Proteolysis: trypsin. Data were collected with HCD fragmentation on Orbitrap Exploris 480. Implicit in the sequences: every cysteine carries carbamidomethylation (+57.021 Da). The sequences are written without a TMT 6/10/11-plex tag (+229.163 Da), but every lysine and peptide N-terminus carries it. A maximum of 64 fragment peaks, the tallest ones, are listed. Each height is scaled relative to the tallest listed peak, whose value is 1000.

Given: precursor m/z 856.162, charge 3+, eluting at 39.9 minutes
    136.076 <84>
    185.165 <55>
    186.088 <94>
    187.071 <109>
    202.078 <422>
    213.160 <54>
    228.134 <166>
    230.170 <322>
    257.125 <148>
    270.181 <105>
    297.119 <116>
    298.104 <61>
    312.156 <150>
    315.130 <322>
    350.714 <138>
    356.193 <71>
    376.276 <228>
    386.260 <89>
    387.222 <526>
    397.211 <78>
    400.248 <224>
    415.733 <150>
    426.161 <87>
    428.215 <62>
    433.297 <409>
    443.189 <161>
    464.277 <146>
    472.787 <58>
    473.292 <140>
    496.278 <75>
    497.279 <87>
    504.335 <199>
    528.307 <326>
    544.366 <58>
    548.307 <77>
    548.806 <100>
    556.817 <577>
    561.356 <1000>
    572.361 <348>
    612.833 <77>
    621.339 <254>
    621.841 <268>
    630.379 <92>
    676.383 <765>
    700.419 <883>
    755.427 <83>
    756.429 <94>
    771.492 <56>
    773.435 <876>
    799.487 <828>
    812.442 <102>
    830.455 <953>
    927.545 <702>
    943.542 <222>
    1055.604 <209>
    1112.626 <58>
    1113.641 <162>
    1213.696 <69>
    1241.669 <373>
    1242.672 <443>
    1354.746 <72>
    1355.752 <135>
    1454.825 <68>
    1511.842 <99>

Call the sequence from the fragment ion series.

The precursor's neutral mass is 2565.464 Da, given m/z 856.162 and charge 3+.

Beginning at water plus a proton (19.018), read the y ions from the C-terminus:
y1 376.276: +357.258 = K(+229.16)
y2 433.297: +57.021 = G
y3 504.335: +71.038 = A
y4 561.356: +57.021 = G
y5 676.383: +115.027 = perhaps D
y6 773.435: +97.052 = P
y7 830.455: +57.020 = G
y8 943.542: +113.087 = L/I
y10 1113.641: +170.099 = possibly A + V, or G + L/I (order not shown)
Remaining mass between the last y ion and MH+: 1452.83 = a gap, not read here

b ladder from the N-terminus, baseline proton = 1.007:
b ion 386.260: +385.253 = possibly R, or G + V, after taking off the terminal +229.16 (order not shown)
b ion 473.292: +87.032 = S
b ion 572.361: +99.069 = V
b ion 700.419: +128.058 = Q
b ion 799.487: +99.068 = V
b ion 927.545: +128.058 = Q
b ion 1055.604: +128.059 = Q
b ion 1112.626: +57.022 = G
b ion 1241.669: +129.043 = E
b ion 1354.746: +113.077 = L/I

Between the cleavages of b 1354.746 and y 1113.641, by the precursor mass: 99.09 = V

Combined: <gap 385.253>SVQVQQGELV<gap 170.099>LGP<gap 115.027>GAGK. These steps give only the mass of each gap. Any L could be I.

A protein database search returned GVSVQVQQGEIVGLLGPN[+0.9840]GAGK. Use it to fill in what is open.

[+229.1629]-GV weighs 385.253, for the gap of 385.253.
GL weighs 170.106, for the gap of 170.099.
N[+0.9840] weighs 115.027, for the gap of 115.027.
Total: 2565.453 Da calculated, 2565.464 Da from the precursor.

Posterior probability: 0.99
Ion assignments:
m/z 185.165: internal-IV-28
m/z 186.088: internal-QG
m/z 187.071: internal-GE
m/z 213.160: internal-IV
m/z 228.134: internal-VQ
m/z 230.170: intact tag
m/z 257.125: internal-QQ
m/z 270.181: internal-IVG
m/z 297.119: internal-QGE-18
m/z 315.130: internal-QGE
m/z 356.193: internal-QVQ
m/z 376.276: y1
m/z 386.260: b2
m/z 387.222: y6^2+
m/z 415.733: y7^2+
m/z 428.215: internal-QGEI
m/z 433.297: y2
m/z 443.189: internal-QQGE
m/z 473.292: b3
m/z 504.335: y3
m/z 544.366: a4
m/z 561.356: y4
m/z 572.361: b4
m/z 676.383: y5
m/z 700.419: b5
m/z 756.429: y14^2+
m/z 771.492: a6
m/z 773.435: y6
m/z 799.487: b6
m/z 830.455: y7
m/z 927.545: b7
m/z 943.542: y8
m/z 1055.604: b8
m/z 1112.626: b9
m/z 1113.641: y10
m/z 1241.669: b10
m/z 1242.672: b10 isotope
m/z 1354.746: b11